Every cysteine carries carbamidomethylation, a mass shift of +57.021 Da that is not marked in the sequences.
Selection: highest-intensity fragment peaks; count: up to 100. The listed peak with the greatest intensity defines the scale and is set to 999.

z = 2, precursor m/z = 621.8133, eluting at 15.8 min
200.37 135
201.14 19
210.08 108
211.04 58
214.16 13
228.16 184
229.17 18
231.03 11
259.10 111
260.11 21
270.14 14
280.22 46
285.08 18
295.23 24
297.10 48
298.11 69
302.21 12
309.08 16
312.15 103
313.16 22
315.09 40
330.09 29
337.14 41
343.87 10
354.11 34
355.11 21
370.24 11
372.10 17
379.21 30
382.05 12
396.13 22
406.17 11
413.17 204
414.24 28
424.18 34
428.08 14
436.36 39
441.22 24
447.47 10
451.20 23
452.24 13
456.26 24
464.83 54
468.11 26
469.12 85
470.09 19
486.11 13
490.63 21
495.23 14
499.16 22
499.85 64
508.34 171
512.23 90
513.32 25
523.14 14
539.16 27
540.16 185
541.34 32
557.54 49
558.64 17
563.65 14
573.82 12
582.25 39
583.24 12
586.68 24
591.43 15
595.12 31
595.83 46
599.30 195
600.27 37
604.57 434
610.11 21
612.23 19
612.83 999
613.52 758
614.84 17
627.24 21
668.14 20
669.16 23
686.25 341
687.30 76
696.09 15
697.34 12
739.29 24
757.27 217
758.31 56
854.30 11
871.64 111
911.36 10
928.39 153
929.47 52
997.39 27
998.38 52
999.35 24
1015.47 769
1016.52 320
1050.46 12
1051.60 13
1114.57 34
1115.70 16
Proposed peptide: QVSGNASSVTHR
How sure: confident
Lower-ranked matches: none
PTMs: none; Monoisotopic mass: 1241.6113 Da; Matched intensity: 65%; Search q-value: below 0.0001
Identified fragments: 210.08 b2-H2O; 228.16 b2; 297.10 b3-H2O; 298.11 b3-NH3; 312.15 y2; 315.09 b3; 354.11 b4-H2O; 379.21 y7^2; 396.13 y3-NH3; 413.17 y3; 414.24 y3 isotope; 464.83 y9^2; 468.11 b5-H2O; 469.12 b5-NH3; 470.09 b5-NH3 isotope; 508.34 y10^2; 512.23 y4; 513.32 y4 isotope; 539.16 b6-H2O; 540.16 b6-NH3; 541.34 b6-NH3 isotope; 582.25 y5-NH3; 583.24 y5-NH3 isotope; 599.30 y5; 600.27 y5 isotope; 612.83 parent-H2O^2; 627.24 b7-NH3; 686.25 y6; 687.30 y6 isotope; 739.29 y7-H2O; 757.27 y7; 758.31 y7 isotope; 928.39 y9; 929.47 y9 isotope; 997.39 y10-H2O; 998.38 y10-NH3; 999.35 y10-NH3 isotope; 1015.47 y10; 1016.52 y10 isotope; 1114.57 y11; 1115.70 y11 isotope

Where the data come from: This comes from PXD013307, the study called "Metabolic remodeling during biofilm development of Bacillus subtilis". Sample origin: Bacillus subtilis subsp. subtilis NCIB 3610 = ATCC 6051 = DSM 10. Recorded for this sample: strain: NCIB 3610; material: pellicle biofilm cells; time: 32 h. Digestion protease: trypsin. Ion dissociation was performed by HCD. Fragments were measured at unit resolution, so match them within 0.5 m/z.